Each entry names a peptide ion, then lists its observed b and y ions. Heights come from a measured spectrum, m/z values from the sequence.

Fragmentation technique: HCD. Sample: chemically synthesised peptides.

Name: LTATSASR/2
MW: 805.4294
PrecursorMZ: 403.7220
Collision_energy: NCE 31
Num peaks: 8
175.119 13 y1
215.139 17 b2
262.151 4 y2
333.188 8 y3
420.220 22 y4
521.268 40 y5
592.305 100 y6
693.353 50 y7

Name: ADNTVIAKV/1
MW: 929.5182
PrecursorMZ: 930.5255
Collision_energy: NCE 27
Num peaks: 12
246.181 14 y2
301.114 5 b3
317.218 31 y3
402.162 37 b4
430.302 63 y4
501.230 100 b5
529.371 16 y5
614.314 75 b6
630.419 4 y6
685.352 45 b7
744.461 34 y7
813.446 15 b8

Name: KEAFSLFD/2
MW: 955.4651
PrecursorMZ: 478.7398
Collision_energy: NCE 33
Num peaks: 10
134.045 44 y1
258.145 8 b2
281.113 66 y2
282.145 1 b5^2+
329.182 7 b3
394.197 1 y3
476.250 9 b4
563.282 21 b5
676.366 100 b6
823.435 10 b7

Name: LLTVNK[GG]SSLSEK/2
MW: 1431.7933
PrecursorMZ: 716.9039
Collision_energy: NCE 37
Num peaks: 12
147.113 40 y1
227.175 94 b2
276.155 11 y2
328.223 27 b3
363.187 52 y3
476.271 22 y4
563.304 44 y5
650.336 99 y6
892.473 46 y7
1006.516 100 y8
1105.585 29 y9
1206.632 31 y10

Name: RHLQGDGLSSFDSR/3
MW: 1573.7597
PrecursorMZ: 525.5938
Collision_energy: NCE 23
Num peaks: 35
175.119 2 y1
262.151 28 y2
262.627 2 y4^2+
268.159 23 b4^2+
294.167 8 b2
296.669 7 b5^2+
306.143 4 y5^2+
349.659 12 y6^2+
354.183 34 b6^2+
377.178 12 y3
382.694 30 b7^2+
406.201 5 y7^2+
407.251 15 b3
439.236 52 b8^2+
482.752 26 b9^2+
492.225 4 y9^2+
520.736 9 y10^2+
524.246 26 y4
526.268 100 b10^2+
535.310 13 b4
584.765 7 y11^2+
592.331 9 b5
599.802 1 b11^2+
611.278 43 y5
641.307 5 y12^2+
657.315 27 b12^2+
698.310 90 y6
707.358 6 b6
764.380 35 b7
811.394 7 y7
868.416 18 y8
877.464 17 b8
964.496 3 b9
983.443 5 y9
1040.464 17 y10

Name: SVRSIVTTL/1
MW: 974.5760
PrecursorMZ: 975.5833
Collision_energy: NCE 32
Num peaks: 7
343.209 100 b3
430.241 39 b4
543.325 26 b5
642.393 26 b6
743.441 28 b7
789.483 27 y7
844.489 52 b8

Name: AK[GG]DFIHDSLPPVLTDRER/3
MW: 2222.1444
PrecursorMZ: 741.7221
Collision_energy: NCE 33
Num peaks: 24
175.119 29 y1
230.635 24 y3^2+
314.182 11 b2
429.209 16 b3
460.263 18 y3
471.227 5 b7^2+
493.275 9 y8^2+
541.801 74 y9^2+
576.278 8 b4
598.343 7 y10^2+
641.859 68 y11^2+
676.337 7 y5
689.362 8 b5
699.373 55 y12^2+
767.902 100 y13^2+
824.444 33 y14^2+
824.938 30 b14^2+
826.421 11 b6
882.452 9 b15^2+
897.979 39 y15^2+
955.492 50 y16^2+
985.543 14 y8
1082.595 17 y9
1141.564 18 b9

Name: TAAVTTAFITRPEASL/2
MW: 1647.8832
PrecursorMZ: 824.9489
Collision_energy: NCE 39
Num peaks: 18
132.102 2 y1
173.092 100 b2
219.134 3 y2
244.129 82 b3
290.171 1 y3
343.198 8 b4
444.245 3 b5
516.266 16 y5
672.367 7 y6
773.415 15 y7
774.425 6 y15^2+
886.499 11 y8
1033.568 18 y9
1104.605 13 y10
1205.652 12 y11
1306.700 17 y12
1405.769 3 y13
1476.806 2 y14